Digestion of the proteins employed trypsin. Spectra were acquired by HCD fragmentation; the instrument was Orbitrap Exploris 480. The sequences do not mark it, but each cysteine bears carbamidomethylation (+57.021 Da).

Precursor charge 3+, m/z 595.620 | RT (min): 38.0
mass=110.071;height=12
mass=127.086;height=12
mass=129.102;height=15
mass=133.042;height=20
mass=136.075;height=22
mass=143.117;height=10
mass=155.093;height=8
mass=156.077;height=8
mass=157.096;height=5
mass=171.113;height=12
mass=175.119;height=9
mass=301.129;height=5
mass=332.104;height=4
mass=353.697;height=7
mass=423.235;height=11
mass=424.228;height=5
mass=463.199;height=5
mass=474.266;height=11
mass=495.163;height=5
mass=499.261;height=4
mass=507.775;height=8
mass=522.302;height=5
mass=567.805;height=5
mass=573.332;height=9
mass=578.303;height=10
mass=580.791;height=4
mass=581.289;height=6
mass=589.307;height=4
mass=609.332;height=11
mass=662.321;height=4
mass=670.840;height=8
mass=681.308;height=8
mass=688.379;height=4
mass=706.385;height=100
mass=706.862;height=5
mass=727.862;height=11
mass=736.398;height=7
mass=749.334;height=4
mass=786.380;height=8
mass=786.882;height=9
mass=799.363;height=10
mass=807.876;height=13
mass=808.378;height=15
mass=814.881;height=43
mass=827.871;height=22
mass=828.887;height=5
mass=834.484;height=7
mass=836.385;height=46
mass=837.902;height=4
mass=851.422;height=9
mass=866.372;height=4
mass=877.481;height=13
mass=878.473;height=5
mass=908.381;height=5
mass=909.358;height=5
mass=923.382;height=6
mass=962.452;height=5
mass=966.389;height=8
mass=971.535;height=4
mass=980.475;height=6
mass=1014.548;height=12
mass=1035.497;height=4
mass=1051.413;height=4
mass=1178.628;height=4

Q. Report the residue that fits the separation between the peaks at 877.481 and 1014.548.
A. The gap is 137.067, which matches histidine (H), residue mass 137.059.

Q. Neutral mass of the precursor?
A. 1783.838 Da; that is (m/z − 1.00728) times 3.

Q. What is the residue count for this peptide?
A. Number of residues: 14.

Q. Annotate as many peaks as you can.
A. 175.119: y1 +R; 423.235: y3 +FT; 522.302: y4 +V; 609.332: y5 +S; 706.385: y6 +P; 353.697: y6(2+); 877.481: y7 +K[+43.0058]; 1014.548: y8 +H; 507.775: y8(2+); 589.307: y9(2+) +Y; 670.840: y10(2+) +Y; 727.862: y11(2+) +N; 807.876: y12(2+) +C; 836.385: y13(2+) +G; 171.113: b2 +LG; 908.381: b7; 688.379: y6-H2O; 499.261: y8-NH3(2+); 580.791: y9-NH3(2+); 662.321: y10-NH3(2+); 799.363: y12-NH3(2+); 827.871: y13-NH3(2+); 143.117: a2; 301.129: internal-YH; 332.104: internal-GCN; 495.163: internal-GCNY; 110.071: Imm-H; 133.042: Imm-C(cam); 136.075: Imm-Y; 808.378: y12(2+)+i

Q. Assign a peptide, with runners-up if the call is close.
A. LGCNYYHK[+43.0058]PSVFTR (prob. 0.90)

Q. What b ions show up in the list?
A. b2 and b7.

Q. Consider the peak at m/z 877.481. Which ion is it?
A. m/z 877.481 = y7; the last 7 residues (KPSVFTR), charge 1+.

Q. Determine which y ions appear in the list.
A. y1, y3, y4, y5, y6, y7, y8, y9, y10, y11, y12 and y13.